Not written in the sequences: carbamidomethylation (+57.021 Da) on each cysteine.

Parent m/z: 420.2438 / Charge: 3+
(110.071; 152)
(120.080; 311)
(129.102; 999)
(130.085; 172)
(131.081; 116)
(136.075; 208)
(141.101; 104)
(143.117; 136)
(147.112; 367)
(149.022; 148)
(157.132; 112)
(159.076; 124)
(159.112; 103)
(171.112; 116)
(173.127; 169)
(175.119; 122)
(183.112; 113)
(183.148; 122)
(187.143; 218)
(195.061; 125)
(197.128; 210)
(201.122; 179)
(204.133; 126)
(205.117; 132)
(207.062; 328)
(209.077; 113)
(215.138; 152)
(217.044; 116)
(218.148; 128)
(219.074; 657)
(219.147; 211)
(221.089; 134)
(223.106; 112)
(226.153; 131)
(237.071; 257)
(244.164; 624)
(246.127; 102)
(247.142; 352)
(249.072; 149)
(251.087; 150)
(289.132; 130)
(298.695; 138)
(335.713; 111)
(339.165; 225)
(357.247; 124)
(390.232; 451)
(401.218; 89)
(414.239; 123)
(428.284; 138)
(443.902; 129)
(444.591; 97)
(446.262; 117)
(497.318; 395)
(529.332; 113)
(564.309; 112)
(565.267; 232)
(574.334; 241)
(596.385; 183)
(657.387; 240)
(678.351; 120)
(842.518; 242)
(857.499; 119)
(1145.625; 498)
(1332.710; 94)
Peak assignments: y1+ = 147.112; y2+ = 244.164; y3+ = 357.247; y4+ = 428.284; y5+ = 529.332; y7+ = 657.387; y9+ = 857.499; y11+ = 1145.625; y1-H2O+ = 129.102; y1-NH3+ = 130.085; y2-H2O+ = 226.153; y11-H2O++ = 564.309; a2+ = 246.127; precursor-H2O+++ = 414.239
Sequences that fit:
* LCKTVGATALPK (confidence 0.99)
Formula: C55H99N15O16S
Calculated monoisotopic mass: 1257.7115 Da
Explained intensity: 30%
Precursor neutral mass: 1257.710 Da
Residues whose order the peaks leave open: C2-K3, T4-V5, G6-A7

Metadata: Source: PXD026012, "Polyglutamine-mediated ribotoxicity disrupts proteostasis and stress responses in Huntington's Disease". The study covers Homo sapiens and Mus musculus. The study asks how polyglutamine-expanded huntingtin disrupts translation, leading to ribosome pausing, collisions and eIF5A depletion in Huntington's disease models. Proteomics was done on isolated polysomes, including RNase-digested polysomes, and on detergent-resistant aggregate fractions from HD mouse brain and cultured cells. Recorded for this sample: method: HCD, Orbitrap MS/MS peak list (MaxQuant). Digestion was done with trypsin. Peaks come from MaxQuant's processed lists, in which most multiply charged fragments are given as 1+.